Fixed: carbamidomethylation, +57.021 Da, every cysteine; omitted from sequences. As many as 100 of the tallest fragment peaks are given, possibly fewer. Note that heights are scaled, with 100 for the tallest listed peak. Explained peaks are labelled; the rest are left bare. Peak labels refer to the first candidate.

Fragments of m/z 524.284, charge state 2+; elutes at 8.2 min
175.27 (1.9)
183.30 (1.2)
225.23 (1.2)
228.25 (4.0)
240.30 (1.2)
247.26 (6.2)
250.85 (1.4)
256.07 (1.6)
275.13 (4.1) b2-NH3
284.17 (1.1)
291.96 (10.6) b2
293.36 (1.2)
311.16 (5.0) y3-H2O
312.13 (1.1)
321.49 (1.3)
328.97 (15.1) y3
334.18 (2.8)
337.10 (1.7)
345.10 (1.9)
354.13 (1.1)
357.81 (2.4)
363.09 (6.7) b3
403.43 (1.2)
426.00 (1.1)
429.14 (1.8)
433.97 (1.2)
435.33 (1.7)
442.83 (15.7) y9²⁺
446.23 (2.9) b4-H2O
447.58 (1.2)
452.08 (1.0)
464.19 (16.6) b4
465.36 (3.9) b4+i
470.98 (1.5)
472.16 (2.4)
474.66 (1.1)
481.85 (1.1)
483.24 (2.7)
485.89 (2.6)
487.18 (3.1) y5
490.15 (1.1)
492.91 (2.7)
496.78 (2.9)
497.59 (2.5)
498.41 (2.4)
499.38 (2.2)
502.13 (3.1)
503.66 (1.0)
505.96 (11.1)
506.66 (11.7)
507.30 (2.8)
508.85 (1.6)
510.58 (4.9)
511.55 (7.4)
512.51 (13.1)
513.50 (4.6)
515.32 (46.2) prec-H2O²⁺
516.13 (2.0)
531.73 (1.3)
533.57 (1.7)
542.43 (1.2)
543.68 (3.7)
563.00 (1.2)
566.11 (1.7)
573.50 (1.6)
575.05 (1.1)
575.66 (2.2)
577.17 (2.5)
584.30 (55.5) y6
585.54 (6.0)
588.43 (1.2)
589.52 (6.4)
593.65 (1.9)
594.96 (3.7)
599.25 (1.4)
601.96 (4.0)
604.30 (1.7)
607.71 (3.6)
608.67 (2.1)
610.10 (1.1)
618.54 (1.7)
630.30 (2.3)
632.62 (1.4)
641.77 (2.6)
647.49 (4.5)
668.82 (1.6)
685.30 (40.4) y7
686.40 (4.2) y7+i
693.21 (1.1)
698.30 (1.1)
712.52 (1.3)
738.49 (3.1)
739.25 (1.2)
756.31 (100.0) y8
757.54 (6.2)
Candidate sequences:
1. YKATPGTGPR (0.99)
Modified residues: none | Calculated monoisotopic mass: 1046.5509 Da | Bonds covered: 6 of 9 | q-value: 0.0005 | Measured neutral mass: 1046.553 Da | Residues whose order the peaks leave open: G6-T7, G8-R10

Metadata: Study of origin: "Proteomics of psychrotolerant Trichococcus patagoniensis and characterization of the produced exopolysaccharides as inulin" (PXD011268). Species of origin: Trichococcus patagoniensis. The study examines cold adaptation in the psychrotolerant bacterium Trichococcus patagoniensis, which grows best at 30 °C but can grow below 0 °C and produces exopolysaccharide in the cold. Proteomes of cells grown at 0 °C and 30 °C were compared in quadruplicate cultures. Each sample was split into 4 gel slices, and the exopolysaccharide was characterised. The protease here was trypsin. MS/MS on LTQ Orbitrap, fragmentation by CID. Fragment tolerance: 0.5 m/z.